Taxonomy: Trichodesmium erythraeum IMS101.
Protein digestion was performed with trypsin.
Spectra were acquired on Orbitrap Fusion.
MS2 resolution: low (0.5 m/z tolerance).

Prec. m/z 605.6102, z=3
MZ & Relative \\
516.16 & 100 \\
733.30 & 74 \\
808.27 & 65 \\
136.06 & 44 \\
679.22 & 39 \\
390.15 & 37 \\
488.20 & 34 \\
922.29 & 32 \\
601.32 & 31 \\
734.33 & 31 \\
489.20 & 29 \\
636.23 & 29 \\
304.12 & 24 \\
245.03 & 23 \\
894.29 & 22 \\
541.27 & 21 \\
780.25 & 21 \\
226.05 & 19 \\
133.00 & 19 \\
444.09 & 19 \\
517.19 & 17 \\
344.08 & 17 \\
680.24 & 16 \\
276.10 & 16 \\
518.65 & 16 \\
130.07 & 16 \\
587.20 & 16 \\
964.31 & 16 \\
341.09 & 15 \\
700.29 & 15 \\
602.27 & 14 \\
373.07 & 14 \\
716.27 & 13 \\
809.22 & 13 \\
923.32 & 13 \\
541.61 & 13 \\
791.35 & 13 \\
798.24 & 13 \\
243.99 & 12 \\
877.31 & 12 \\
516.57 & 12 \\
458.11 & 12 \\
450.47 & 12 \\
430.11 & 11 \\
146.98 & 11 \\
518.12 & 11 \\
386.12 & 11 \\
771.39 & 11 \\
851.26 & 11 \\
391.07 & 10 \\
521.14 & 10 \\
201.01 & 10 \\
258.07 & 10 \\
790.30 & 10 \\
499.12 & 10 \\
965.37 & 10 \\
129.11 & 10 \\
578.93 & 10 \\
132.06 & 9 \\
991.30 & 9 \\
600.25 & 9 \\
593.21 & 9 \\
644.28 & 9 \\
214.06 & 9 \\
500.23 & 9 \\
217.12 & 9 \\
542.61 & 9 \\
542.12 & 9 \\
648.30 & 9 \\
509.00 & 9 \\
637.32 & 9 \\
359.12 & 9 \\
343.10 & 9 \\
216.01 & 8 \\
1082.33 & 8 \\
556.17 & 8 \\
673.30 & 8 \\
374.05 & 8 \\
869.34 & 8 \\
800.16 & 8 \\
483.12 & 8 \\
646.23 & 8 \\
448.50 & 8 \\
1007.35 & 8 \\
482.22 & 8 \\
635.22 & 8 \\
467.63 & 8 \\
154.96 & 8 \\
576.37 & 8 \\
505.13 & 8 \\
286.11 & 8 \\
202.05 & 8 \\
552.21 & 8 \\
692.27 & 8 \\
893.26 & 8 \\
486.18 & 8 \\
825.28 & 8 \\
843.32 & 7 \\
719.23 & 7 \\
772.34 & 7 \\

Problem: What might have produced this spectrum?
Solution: {"RFPDYENC(+57.02)PFVNEK": "99%"}

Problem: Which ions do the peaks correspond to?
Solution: y1 = 146.98; y2 = 276.10; y3 = 390.15; y4 = 489.20; y5 = 636.23; y6 = 733.30; y7 = 893.26; y8 = 1007.35; b2 = 304.12; b3^2 = 201.01; b4 = 516.16; b5 = 679.22; b6 = 808.27; b7 = 922.29; b8 = 1082.33; b8^2 = 541.61; y2-H2O = 258.07; y6-NH3 = 716.27; b2-H2O = 286.11; b4-NH3 = 499.12; b6-H2O = 790.30; a4 = 488.20; a6 = 780.25; a1 or y1-H2O = 129.11; y3-NH3 or a3 = 373.07; imm. Y = 136.06; y3 iso1 = 391.07; y5 iso1 = 637.32; b5 iso1 = 680.24; y6 iso1 = 734.33; b6 iso1 = 809.22; b7 iso1 = 923.32

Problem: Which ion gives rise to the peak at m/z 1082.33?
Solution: Ion b8 is the peak at m/z 1082.33: the first 8 residues (RFPDYENC), charge 1+.

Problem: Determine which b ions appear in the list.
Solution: b2, b3, b4, b5, b6, b7 and b8.